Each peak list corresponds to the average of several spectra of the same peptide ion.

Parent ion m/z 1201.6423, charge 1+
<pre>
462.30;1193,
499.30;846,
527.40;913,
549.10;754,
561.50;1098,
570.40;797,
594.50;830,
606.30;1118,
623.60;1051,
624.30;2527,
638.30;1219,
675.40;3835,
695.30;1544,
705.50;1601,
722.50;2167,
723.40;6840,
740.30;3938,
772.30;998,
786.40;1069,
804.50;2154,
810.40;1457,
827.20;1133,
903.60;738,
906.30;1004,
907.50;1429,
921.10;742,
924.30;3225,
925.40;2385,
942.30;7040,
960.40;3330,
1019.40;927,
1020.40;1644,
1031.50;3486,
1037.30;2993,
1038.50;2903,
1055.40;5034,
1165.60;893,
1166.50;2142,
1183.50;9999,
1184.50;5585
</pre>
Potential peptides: {"GLAGVENVSDLK": "99%"}
Modified residues: none | Chemical formula: C51H88N14O19 | Explained intensity: 55% | Bonds covered: 8 of 11 | Protein: Glycogen phosphorylase, muscle form (Pygm, P09812) | Protein positions: 18-29 | Residues the ladder does not order: G1-L2, G4-V5, N7-V8
Peak annotations: 462.30 (y4); 499.30 (a6); 675.40 (y6); 740.30 (b8); 786.40 (y7-H2O); 804.50 (y7); 827.20 (b9); 924.30 (b10-H2O); 925.40 (b10-H2O iso1); 942.30 (b10); 960.40 (y9); 1031.50 (y10); 1037.30 (b11-H2O); 1055.40 (b11); 1183.50 (precursor-H2O)

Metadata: The sample analysed here came from Rattus norvegicus. For these spectra the fragmentation method was CID. Low-resolution MS/MS; allow 0.5 m/z on fragment masses.